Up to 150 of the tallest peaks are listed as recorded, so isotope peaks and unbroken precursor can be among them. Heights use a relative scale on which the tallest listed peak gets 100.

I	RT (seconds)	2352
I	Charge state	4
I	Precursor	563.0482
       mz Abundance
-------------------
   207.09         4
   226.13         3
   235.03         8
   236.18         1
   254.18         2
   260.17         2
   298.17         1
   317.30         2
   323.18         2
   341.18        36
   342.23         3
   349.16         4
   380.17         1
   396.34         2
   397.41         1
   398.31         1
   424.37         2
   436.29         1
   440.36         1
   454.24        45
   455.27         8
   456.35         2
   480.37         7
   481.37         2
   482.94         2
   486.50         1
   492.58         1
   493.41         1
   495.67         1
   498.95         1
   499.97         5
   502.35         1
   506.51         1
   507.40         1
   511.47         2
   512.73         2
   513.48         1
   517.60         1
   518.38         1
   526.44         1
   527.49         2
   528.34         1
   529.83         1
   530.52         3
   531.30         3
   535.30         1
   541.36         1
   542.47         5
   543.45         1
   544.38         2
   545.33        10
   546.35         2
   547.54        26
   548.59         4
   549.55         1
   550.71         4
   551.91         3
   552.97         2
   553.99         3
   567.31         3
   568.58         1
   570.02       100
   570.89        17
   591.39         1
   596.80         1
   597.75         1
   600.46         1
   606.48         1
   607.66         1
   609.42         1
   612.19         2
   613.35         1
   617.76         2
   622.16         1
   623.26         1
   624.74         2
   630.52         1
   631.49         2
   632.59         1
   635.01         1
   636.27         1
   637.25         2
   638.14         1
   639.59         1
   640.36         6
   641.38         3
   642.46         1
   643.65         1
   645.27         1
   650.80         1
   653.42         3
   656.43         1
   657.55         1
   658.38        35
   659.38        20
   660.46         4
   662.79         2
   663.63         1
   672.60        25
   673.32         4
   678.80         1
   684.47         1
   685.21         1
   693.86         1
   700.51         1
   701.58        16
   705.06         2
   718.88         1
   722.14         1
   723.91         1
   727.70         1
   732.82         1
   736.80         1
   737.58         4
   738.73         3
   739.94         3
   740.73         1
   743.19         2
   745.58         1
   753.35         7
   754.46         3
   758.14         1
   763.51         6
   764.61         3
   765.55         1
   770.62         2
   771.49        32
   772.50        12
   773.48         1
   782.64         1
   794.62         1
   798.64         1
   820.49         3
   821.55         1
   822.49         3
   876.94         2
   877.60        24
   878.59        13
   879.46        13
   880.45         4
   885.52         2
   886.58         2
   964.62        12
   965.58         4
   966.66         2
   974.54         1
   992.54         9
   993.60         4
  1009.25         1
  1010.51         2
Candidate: FSGGPVIIPKDPRFEEYGLK [99%]
Monoisotopic mass: 2248.1892 Da
Cleavages seen: 8 of 19
From protein: Lactate utilization protein C (lutC, O32259)
Residues: 85-104
Precursor neutral mass: 2248.164 Da
Explained peaks: a2 = 207.09, b2 = 235.03, b4 = 349.16, y4 = 480.37, y4 isotope = 481.37, b6 = 545.33, b6 isotope = 546.35, b11-18(2+) = 547.54, y9(2+) = 570.02, b7-18 = 640.36, b7-18 isotope = 641.38, b7 = 658.38, b7 isotope = 659.38, y18(3+) = 672.60, y19(3+) = 701.58, y12(2+) = 739.94, b8 = 771.49, b8 isotope = 772.50

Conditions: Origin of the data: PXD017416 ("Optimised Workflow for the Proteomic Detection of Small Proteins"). The biological source of the sample is Bacillus subtilis subsp. subtilis str. 168. Digestion: trypsin. The experiment used CID for fragmentation. The fragment scans are low resolution (about ±0.5 m/z).